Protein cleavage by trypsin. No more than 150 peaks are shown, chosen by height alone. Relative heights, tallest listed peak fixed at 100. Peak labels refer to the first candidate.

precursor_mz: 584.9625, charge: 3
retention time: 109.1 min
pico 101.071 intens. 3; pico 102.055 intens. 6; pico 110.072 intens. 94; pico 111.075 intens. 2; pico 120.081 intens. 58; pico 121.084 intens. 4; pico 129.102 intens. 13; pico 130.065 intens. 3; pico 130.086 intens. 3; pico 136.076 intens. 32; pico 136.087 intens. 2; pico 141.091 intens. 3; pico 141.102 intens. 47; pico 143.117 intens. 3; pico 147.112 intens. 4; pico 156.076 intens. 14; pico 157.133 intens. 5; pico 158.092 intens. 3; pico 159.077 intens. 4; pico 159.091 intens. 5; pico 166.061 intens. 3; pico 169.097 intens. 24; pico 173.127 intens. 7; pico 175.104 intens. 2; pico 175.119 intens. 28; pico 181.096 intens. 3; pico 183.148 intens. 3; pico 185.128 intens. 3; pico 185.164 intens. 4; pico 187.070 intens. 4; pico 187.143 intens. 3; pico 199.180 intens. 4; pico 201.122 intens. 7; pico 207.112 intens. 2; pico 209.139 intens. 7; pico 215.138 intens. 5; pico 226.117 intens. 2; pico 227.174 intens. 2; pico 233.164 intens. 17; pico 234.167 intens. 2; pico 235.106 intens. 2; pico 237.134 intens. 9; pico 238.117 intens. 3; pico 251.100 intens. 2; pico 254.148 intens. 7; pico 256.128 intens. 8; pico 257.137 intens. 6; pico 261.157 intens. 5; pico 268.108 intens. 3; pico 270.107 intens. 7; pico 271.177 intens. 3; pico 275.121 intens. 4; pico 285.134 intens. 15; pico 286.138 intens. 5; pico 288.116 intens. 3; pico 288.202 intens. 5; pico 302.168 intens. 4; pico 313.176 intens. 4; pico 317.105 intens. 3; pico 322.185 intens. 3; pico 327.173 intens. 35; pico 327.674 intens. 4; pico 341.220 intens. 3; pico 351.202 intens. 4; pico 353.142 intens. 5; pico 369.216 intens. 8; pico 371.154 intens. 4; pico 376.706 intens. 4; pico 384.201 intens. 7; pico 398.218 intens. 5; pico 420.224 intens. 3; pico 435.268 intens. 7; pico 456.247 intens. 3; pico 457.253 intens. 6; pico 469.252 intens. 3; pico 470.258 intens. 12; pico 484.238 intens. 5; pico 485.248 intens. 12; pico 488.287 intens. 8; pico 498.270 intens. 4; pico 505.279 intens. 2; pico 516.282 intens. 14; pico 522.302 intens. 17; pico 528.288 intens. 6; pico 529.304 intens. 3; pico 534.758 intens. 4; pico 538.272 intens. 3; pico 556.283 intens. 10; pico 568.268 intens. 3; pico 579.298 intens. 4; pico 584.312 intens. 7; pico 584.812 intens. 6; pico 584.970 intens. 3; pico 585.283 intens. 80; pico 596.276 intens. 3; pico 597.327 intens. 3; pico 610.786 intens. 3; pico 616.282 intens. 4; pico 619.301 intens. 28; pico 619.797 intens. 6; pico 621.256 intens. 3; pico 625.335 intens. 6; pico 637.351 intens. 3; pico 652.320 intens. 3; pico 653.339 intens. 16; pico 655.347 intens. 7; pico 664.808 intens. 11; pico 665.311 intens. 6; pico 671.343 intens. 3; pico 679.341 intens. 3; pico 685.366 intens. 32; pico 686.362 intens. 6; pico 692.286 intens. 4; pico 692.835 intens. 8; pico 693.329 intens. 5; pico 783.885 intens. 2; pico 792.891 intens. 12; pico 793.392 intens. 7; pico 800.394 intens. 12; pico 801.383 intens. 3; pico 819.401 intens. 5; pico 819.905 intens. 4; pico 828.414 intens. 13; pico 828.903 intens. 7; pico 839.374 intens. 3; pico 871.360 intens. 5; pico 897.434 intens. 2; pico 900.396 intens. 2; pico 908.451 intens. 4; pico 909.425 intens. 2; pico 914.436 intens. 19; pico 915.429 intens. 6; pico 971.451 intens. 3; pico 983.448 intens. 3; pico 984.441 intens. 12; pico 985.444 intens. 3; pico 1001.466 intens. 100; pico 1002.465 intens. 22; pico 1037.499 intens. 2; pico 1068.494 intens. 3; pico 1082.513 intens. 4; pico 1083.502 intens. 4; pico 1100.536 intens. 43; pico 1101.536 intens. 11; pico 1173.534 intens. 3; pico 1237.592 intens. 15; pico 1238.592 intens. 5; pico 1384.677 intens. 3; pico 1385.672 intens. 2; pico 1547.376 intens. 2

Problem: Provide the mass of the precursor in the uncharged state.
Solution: Using (m/z − 1.00728) × 3, the mass is 1751.866 Da.

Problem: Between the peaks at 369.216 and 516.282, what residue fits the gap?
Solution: Peak-to-peak difference 147.066; matches phenylalanine (F), residue mass 147.068.

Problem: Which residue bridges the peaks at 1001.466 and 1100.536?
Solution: The distance between the peaks is 99.070, which fits the residue mass of valine (V), 99.068.

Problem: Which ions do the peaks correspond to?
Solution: y1 +R = 175.119, y2 +I = 288.202, y3 +F = 435.268, y4 +S = 522.302, y5 +Y = 685.366, y6 +D = 800.394, y7 +N = 914.436, y8 +S = 1001.466, y9 +V = 1100.536, y10 +H = 1237.592, y10^2 = 619.301, y11^2 +F = 692.835, y13^2 +SL = 792.891, y14^2 +A = 828.414, b2 +PA = 169.097, b3 +S = 256.128, b4 +L = 369.216, b5 +F = 516.282, b6 +H = 653.339, b6^2 = 327.173, b7^2 +V = 376.706, b8^2 +S = 420.224, b10^2 +ND = 534.758, y1-NH3 = 158.092, y2-NH3 = 271.177, y4-NH3 = 505.279, y8-H2O = 983.448, y8-NH3 = 984.441, y9-NH3 = 1083.502, y10-NH3^2 = 610.786, y13-H2O^2 = 783.885, y14-H2O^2 = 819.401, b3-H2O = 238.117, b4-H2O = 351.202, b5-H2O = 498.270, a2 = 141.102, a4 = 341.220, a5 = 488.287, internal AS = 159.077, internal SL-CO = 173.127, internal SL = 201.122, internal SF-CO = 207.112, internal HV-CO = 209.139, internal SF = 235.106, internal HV = 237.134, internal YS = 251.100, internal FH-CO = 257.137, internal FH = 285.134, internal FHV = 384.201, internal LFH = 398.218, internal SLFH = 485.248, imm(H) = 110.072, imm(F) = 120.081, imm(Y) = 136.076, imm(H) M+1 = 111.075, imm(F) M+1 = 121.084, internal FH M+1 = 286.138, b6^2 M+1 = 327.674, y10^2 M+1 = 619.797, y13^2 M+1 = 793.392, y14-H2O^2 M+1 = 819.905, y8-NH3 M+1 = 985.444, y8 M+1 = 1002.465, y9 M+1 = 1101.536, y10 M+1 = 1238.592

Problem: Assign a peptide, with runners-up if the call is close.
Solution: PASLFHVSNDYSFIR (firm, 99%)